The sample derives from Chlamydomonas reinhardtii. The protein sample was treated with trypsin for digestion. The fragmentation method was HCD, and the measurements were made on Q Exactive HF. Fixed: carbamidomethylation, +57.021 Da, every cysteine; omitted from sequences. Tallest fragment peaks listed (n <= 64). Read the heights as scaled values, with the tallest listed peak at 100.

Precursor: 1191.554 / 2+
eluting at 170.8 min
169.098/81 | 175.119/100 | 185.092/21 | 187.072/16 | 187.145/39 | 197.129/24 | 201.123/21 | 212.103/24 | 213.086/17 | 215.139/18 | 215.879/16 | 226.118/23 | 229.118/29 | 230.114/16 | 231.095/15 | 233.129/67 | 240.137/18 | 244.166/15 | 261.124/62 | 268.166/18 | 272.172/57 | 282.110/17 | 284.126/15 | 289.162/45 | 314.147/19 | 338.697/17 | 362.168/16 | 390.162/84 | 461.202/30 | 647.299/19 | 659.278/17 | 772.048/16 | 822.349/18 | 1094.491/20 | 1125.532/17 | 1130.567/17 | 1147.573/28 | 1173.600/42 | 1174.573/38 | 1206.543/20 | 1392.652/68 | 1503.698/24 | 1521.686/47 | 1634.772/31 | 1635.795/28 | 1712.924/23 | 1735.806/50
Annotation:
175.119	y1
289.162	y2
1206.543	y11
1392.652	y13
1521.686	y14
1634.772	y15
169.098	b2
461.202	b4
1735.806	b15
314.147	b3-H2O
212.103	int(GAT-H2O)
230.114	int(GAT)
Rank 1: APYEWTLESVEQ(deam)MGLGATENR, favoured, 65%; APYEWTLESVEQMGLGATEN(deam)R, outside chance, 10%
Precursor neutral mass: 2381.093 Da